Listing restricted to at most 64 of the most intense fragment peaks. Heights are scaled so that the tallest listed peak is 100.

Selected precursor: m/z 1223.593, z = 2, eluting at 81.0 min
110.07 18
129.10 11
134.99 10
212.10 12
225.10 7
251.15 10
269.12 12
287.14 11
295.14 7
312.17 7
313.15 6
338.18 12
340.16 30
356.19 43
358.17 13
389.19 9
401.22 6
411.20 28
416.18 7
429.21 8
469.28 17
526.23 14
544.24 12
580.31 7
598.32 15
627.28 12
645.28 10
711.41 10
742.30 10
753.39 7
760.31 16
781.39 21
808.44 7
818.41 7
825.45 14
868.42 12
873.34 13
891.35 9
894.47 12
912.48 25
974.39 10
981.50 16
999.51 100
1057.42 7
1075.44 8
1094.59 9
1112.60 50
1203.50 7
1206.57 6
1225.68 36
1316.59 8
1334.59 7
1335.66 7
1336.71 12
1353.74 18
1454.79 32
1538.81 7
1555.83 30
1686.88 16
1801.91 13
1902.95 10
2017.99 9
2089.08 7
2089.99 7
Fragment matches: [(356.19, "y3"), (469.28, "y4"), (598.32, "y5"), (711.41, "y6"), (825.45, "y7"), (912.48, "y8"), (999.51, "y9"), (1112.60, "y10"), (1225.68, "y11"), (1353.74, "y12"), (1454.79, "y13"), (1555.83, "y14"), (1686.88, "y15"), (1801.91, "y16"), (1902.95, "y17"), (2017.99, "y18"), (287.14, "b4"), (358.17, "b5"), (429.21, "b6"), (544.24, "b7"), (645.28, "b8"), (760.31, "b9"), (891.35, "b10"), (1334.59, "b14"), (338.18, "y3-H2O"), (580.31, "y5-H2O"), (894.47, "y8-H2O"), (981.50, "y9-H2O"), (1094.59, "y10-H2O"), (1336.71, "y12-NH3"), (1538.81, "y14-NH3"), (269.12, "b4-H2O"), (340.16, "b5-H2O"), (411.20, "b6-H2O"), (526.23, "b7-H2O"), (627.28, "b8-H2O"), (742.30, "b9-H2O"), (873.34, "b10-H2O"), (974.39, "b11-H2O"), (1075.44, "b12-H2O"), (1203.50, "b13-H2O"), (1316.59, "b14-H2O"), (225.10, "int HS"), (251.15, "int LH"), (110.07, "immonium H")]
Matches:
1. GAGTAADTDMTTQLISSNLELHSL (0.99)
Explained intensity: 83%
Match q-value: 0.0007
Residues whose order the peaks leave open: G1-T4, H22-L24

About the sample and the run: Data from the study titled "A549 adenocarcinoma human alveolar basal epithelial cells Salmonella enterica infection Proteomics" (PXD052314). Organisms in this study: Escherichia coli and Homo sapiens. Undigested sample; no protease applied. Acquisition details: instrument Orbitrap Exploris 480, fragmentation HCD.